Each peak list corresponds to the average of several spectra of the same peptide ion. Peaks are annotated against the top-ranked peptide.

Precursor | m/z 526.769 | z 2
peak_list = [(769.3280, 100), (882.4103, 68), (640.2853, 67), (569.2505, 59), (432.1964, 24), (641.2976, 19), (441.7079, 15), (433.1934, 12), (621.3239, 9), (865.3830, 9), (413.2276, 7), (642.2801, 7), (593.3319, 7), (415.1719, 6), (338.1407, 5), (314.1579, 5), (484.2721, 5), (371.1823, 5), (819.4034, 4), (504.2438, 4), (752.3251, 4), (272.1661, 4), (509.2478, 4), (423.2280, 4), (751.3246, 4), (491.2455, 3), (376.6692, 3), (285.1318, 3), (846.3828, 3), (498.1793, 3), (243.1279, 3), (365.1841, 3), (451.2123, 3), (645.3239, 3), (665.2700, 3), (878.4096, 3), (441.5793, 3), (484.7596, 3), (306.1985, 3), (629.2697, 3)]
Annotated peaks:
272.1661: y2
432.1964: y3
569.2505: y4
285.1318: y4(2+)
640.2853: y5
769.3280: y6
882.4103: y7
441.7079: y7(2+)
491.2455: y8(2+)
413.2276: b4
484.2721: b5
621.3239: b6
878.4096: b8
415.1719: y3-NH3
751.3246: y6-H2O
865.3830: y7-NH3
433.1934: y7-NH3(2+)
593.3319: a6
243.1279: internal LE
338.1407: internal EAH
641.2976: y5 M+1
Peptide call: AVLEAHC[+57.0215]PR
Probability correct: 99%
Theoretical neutral mass: 1051.5233 Da
Stretches of unproven order: none

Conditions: Sample: Zea mays. The peptide ions were fragmented by CID.